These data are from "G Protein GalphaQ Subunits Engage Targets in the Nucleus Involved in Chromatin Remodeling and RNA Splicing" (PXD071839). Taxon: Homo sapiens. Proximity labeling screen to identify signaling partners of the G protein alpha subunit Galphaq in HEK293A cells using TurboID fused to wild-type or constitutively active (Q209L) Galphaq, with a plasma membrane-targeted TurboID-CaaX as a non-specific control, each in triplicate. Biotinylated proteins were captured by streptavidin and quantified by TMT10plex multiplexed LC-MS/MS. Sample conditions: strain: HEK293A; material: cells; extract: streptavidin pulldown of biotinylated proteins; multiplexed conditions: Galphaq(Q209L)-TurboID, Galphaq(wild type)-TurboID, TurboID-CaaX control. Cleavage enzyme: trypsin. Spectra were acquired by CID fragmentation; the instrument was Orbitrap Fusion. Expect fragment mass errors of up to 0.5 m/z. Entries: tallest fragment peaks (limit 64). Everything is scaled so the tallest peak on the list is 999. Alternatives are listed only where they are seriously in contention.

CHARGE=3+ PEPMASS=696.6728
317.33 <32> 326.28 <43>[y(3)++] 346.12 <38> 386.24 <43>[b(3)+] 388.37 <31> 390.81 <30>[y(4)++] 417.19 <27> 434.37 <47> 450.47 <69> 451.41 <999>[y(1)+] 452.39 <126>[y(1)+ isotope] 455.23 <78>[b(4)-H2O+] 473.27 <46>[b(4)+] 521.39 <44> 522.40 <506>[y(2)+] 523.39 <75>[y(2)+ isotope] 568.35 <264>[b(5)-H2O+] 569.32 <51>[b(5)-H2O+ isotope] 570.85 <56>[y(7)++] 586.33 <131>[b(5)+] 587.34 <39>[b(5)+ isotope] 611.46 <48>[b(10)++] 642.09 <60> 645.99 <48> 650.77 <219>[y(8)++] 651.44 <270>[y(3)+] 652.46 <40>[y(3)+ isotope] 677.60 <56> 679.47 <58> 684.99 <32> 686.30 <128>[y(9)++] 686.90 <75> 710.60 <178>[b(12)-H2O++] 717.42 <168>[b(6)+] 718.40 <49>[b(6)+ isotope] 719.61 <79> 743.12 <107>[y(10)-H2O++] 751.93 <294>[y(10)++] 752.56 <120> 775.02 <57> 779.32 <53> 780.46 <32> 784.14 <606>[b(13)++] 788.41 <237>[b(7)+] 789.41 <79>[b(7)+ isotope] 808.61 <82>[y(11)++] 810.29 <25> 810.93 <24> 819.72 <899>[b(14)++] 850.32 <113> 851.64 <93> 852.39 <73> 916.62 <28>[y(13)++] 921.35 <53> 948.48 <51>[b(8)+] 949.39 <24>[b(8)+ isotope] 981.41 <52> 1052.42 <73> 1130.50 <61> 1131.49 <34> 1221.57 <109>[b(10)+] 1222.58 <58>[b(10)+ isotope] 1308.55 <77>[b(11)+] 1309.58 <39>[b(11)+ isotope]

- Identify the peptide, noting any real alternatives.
  [+42.0106]-TLESIMAC[+57.0215]C[+57.0215]LSEEAK[+304.2071], 0.99

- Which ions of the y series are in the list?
  y1, y2, y3, y4, y7, y8, y9, y10, y11 and y13.

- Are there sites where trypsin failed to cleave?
  The peptide contains none.

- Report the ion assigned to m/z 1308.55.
  Assignment for m/z 1308.55: b(11)+, i.e. the first 11 residues (TLESIMACCLS), charge 1+.

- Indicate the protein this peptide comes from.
  Guanine nucleotide-binding protein G(q) subunit alpha (GNAQ, P50148), residues 2 to 16.